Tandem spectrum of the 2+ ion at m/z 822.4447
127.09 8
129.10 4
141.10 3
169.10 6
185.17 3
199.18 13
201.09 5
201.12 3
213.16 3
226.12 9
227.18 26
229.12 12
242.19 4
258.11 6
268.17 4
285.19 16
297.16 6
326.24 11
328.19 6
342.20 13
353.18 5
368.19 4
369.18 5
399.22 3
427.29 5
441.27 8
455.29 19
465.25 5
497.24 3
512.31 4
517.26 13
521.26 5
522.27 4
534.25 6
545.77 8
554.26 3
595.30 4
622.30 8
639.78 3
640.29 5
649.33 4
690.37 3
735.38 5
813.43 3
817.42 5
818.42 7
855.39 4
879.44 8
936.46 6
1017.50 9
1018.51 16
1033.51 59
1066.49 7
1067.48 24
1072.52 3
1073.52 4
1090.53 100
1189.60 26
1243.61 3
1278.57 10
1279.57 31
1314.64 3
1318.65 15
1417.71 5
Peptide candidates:
1) ILVEVGPGGSLTGSAMR - very high, 99%
PTMs: none
Monoisotopic mass: 1642.8712 Da
Protein: Phenolphthiocerol/phthiocerol polyketide synthase subunit E (ppsE, P9WQE1)
Location: 811-827
Organism: Mycobacterium tuberculosis
Order taken from the database: G9-S10, G13-R17
What each peak is:
521.26  y5
622.30  y6
735.38  y7
879.44  y9
936.46  y10
1033.51  y11
517.26  y11++
1090.53  y12
545.77  y12++
1189.60  y13
595.30  y13++
1318.65  y14
1417.71  y15
227.18  b2
326.24  b3
455.29  b4
1072.52  y12-H2O
199.18  a2
427.29  a4
813.43  prec-H2O++
185.17  LV-CO internal
201.12  SL internal
213.16  LV internal
229.12  VE internal
328.19  VEV internal
342.20  LVE internal
441.27  LVEV internal
1073.52  y12-H2O M+1

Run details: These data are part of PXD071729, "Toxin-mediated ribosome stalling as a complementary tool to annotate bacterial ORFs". organism=Mycobacterium tuberculosis H37Rv. The protease used was trypsin. Data acquired on Orbitrap Eclipse.